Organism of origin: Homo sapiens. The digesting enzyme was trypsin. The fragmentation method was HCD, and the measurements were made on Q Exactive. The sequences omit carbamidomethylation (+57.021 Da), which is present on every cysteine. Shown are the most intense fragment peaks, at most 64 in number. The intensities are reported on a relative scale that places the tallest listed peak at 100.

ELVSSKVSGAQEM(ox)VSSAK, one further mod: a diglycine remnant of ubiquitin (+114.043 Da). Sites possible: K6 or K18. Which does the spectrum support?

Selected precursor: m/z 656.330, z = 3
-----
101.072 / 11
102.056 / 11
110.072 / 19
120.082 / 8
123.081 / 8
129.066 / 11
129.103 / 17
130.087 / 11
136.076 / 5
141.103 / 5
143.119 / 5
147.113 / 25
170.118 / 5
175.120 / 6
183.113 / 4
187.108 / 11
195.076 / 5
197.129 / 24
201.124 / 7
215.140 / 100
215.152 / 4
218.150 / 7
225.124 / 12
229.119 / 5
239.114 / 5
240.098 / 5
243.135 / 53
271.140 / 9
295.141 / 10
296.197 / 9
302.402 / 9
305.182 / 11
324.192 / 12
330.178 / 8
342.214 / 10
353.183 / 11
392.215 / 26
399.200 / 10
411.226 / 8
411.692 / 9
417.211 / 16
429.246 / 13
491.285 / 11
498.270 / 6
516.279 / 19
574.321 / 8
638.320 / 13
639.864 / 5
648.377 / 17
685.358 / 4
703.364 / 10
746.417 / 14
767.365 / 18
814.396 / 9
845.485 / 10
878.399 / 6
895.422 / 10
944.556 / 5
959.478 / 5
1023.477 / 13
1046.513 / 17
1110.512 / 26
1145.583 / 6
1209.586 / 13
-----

y1 at 147.113, y4 at 392.215 and y11 at 1110.512 will fit K6 but will not fit K18. The site of modification is K6; the peptide is ELVSSK(gg)VSGAQEM(ox)VSSAK.

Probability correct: 0.99
Ions assigned: y1 +K = 147.113, y2 +A = 218.150, y3 +S = 305.182, y4 +S = 392.215, y5 +V = 491.285, y6 +M(ox) = 638.320, y7 +E = 767.365, y8 +Q = 895.422, y10 +GA = 1023.477, y11 +S = 1110.512, y12 +V = 1209.586, b2 +EL = 243.135, b7++ = 429.246, y1-H2O = 129.103, y1-NH3 = 130.087, y2-NH3 = 201.124, y6-CH4SO = 574.321, y7-CH4SO = 703.364, y8-NH3 = 878.399, y10-CH4SO = 959.478, y11-CH4SO = 1046.513, y12-CH4SO = 1145.583, b2-H2O = 225.124, b3-H2O = 324.192, b4-H2O = 411.226, a1 = 102.056, a2 = 215.140, GA internal = 129.066, VS internal = 187.108, SK(gg) internal = 330.178, K(gg)V internal = 342.214, SSK(gg)-H2O internal = 399.200, SSK(gg) internal = 417.211, VSSK(gg) internal = 516.279, imm(Q) = 101.072